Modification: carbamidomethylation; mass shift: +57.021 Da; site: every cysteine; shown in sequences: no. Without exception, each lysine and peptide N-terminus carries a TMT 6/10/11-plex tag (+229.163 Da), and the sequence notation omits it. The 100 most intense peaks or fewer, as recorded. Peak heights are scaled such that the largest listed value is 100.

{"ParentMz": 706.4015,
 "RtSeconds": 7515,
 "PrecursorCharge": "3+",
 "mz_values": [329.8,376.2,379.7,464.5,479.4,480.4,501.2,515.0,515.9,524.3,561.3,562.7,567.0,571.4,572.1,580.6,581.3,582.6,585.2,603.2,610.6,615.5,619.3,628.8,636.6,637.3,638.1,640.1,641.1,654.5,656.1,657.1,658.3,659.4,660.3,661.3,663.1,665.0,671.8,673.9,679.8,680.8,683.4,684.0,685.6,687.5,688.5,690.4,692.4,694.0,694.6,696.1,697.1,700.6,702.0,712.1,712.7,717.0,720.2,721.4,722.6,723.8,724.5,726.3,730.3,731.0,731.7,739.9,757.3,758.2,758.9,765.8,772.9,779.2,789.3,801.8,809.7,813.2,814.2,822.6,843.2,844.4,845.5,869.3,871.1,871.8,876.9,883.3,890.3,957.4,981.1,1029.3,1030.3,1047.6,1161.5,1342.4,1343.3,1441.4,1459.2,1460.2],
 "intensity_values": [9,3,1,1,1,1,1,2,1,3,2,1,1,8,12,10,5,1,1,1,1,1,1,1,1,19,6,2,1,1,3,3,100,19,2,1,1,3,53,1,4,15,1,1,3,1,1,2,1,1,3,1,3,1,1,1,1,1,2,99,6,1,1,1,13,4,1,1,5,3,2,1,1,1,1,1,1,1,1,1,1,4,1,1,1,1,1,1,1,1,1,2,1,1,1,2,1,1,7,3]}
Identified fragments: 329.8 [y4^2], 376.2 [y1], 524.3 [b9^2], 572.1 [b10-18^2 or b10-17^2], 580.6 [b10^2], 637.3 [b11^2 or y10^2], 658.3 [y4], 659.4 [y4 13C], 671.8 [b12-18^2], 680.8 [b12^2 or y11^2], 721.4 [b13-18^2], 730.3 [b13^2 or a6], 757.3 [y5], 758.2 [y5 13C], 844.4 [y6], 845.5 [y6 13C]
Sequences that fit:
* AAEGISSDSLLSVPGQK [99%]
Mods: only the fixed ones | Elemental formula: C86[13C]8H159N21[15N]2O31 | Error: +2.1 ppm | Matched intensity: 73% | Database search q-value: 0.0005 | Organism: Mus musculus | Measured neutral mass: 2116.183 Da | Order not shown by the fragments: A1-S9, P14-Q16

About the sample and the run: The study covers Homo sapiens and Mus musculus. Recorded for this sample: material: hippocampus; tmt channels: Ubqln2 knockout and wild type littermates mixed; method: TMT10-plex SPS-MS3, Orbitrap Fusion; fraction: 6. Digested with trypsin. Fragmentation by CID. MS2 resolution: low (0.5 m/z tolerance).